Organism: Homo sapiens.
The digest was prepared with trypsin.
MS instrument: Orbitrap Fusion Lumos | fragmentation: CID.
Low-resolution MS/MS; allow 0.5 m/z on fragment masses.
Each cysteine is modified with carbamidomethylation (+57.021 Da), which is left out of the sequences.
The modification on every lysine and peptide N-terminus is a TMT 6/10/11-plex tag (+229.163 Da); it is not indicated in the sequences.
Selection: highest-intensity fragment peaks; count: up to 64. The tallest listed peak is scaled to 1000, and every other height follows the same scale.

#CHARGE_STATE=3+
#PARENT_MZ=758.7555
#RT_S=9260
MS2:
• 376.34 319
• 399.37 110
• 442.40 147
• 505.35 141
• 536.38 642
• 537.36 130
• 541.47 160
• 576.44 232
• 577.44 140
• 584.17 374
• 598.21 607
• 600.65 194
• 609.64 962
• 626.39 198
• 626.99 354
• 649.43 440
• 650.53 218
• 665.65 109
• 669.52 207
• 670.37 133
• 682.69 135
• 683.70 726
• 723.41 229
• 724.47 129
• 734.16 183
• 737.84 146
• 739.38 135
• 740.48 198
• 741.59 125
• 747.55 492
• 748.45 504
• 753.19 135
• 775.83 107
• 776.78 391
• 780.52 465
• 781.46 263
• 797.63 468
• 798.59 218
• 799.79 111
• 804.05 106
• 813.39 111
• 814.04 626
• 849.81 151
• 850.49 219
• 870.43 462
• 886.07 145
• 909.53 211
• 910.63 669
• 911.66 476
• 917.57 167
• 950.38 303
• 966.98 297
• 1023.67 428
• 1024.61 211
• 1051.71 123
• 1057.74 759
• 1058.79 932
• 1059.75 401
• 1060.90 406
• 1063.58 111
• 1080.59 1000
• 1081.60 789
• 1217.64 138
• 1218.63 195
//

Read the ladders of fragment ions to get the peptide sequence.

With a charge of 3+, the precursor at m/z 758.7555 amounts to 2273.245 Da as a neutral molecule.

y ladder, read from the C-terminal end, beginning with water plus a proton (19.018):
y1 376.34: +357.32 = K(+229.16)
y2 536.38: +160.04 = C(+57.02)
y3 649.43: +113.05 = L/I
y4 780.52: +131.09 = M
y5 909.53: +129.01 = E
y6 1023.67: +114.14 = N
y7 1080.59: +56.92 = G
y8 1217.64: +137.05 = H
Last y ion to whole peptide (MH+): 1056.61 = an unassigned stretch

The b ions, taken from the N-terminus, build up from a proton (1.007):
b2 442.40: +441.39 = a gap consistent with D + P, or L/I + V, after taking off the terminal +229.16
b3 541.47: +99.07 = V
b4 669.52: +128.05 = Q
b5 740.48: +70.96 = A
b6 797.63: +57.15 = G
b7 910.63: +113.00 = L/I
b8 1057.74: +147.11 = F

Combined: [gap 441.39]VQAGLFHGNEMLCK. These steps give only the mass of each gap. I and L are not distinguished.

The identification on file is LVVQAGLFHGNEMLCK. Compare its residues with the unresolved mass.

441.39: (tmt)-LV, 441.315 by calculation
Peptide mass: 2273.243 Da (calculated).

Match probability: 0.99
Peak labels: 376.34 [y1], 536.38 [y2], 649.43 [y3], 780.52 [y4], 909.53 [y5], 1023.67 [y6], 1080.59 [y7], 1217.64 [y8], 609.64 [y8++], 442.40 [b2], 541.47 [b3], 669.52 [b4], 740.48 [b5], 797.63 [b6], 910.63 [b7], 1057.74 [b8], 598.21 [b9++], 626.39 [b10++], 683.70 [b11++], 813.39 [b13++], 870.43 [b14++], 950.38 [b15++], 1063.58 [y7-NH3], 537.36 [y2 isotope], 650.53 [y3 isotope], 781.46 [y4 isotope], 798.59 [b6 isotope], 911.66 [b7 isotope], 1024.61 [y6 isotope], 1081.60 [y7 isotope]